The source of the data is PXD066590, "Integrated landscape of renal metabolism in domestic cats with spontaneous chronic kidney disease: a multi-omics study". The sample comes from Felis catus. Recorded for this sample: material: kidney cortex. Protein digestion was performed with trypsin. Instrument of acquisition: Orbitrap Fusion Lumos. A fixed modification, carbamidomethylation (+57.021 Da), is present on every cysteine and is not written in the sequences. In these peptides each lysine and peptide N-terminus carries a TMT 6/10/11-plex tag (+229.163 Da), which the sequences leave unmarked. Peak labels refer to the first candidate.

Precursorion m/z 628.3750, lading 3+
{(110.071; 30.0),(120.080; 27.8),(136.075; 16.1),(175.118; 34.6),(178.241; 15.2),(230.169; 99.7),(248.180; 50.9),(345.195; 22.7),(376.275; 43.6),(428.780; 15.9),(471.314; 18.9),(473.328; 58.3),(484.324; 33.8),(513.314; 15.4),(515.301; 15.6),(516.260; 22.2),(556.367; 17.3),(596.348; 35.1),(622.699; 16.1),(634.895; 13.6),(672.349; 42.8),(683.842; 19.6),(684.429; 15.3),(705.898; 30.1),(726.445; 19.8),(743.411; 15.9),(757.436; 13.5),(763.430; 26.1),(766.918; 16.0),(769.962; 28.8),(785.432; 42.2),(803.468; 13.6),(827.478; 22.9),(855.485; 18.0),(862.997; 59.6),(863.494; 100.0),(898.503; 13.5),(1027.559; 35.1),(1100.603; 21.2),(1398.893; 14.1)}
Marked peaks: y(1) +K (376.275), y(2) +P (473.328), y(5)++ +LNR (428.780), y(9)++ (634.895), y(10)++ +V (684.429), y(12)++ +GN (769.962), b(1) +D (345.195), b(3) +GN (516.260), b(5) +VG (672.349), b(6) +L (785.432), b(8) +IQ(+0.98) (1027.559), b(11)++ +LNR (705.898), y(4)-NH3 (726.445), a(6) (757.436), prec-NH3+++ (622.699), cleaved tag (230.169)
Potential peptides: {"DGNVGLIQ(+0.98)LNRPK": 0.99}
PTMs: deamidation on Q8 | Monoisotopic mass: 1882.1042 Da | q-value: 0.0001 | From protein: Enoyl-CoA hydratase, mitochondrial (A0ABI7X9J1) | Organism: Felis catus | Stretches of unproven order: G2-N3, I7-Q8, L9-R11